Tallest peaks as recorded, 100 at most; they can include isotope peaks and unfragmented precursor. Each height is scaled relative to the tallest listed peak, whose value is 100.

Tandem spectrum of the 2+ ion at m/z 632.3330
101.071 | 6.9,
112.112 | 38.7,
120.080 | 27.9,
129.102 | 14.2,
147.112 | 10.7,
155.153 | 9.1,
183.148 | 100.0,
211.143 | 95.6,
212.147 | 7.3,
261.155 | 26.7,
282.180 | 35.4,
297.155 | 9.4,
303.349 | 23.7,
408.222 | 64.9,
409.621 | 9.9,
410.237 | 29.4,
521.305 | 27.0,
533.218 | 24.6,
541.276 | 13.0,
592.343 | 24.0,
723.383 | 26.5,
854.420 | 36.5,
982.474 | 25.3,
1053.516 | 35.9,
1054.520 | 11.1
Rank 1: (+26.02)-IAAQMMAIFGGK (90%)
PTMs: an acetaldehyde adduct on the N-terminus
Theoretical neutral mass: 1262.6515 Da
Intensity explained: 90%
Cleavages seen: 9 of 11
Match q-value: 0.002
From protein: Quinone-reactive Ni/Fe-hydrogenase large chain (NAMH_0575, B9L8N3)
Residues: 205-216
Measured neutral mass: 1262.651 Da
Marked peaks: Imm-Q at 101.07, a1 at 112.11, Imm-F at 120.08, y1-H2O at 129.10, y1 at 147.11, a2 at 183.15, b2 at 211.14, b2 iso1 at 212.15, y3 at 261.16, b3 at 282.18, y4 at 408.22, b4 at 410.24, y5 at 521.31, b5 at 541.28, y6 at 592.34, y7 at 723.38, y8 at 854.42, y9 at 982.47, y10 at 1053.52, y10 iso1 at 1054.52

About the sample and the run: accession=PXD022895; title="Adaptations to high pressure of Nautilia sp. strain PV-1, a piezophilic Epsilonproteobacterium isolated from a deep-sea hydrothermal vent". The sample was sourced from Nautilia sp. PV-1. Conditions of this sample: strain: PV-1; material: cells; genome: NZ_CP026530. Digestion enzyme: trypsin. Note that the instrument was Q Exactive HF.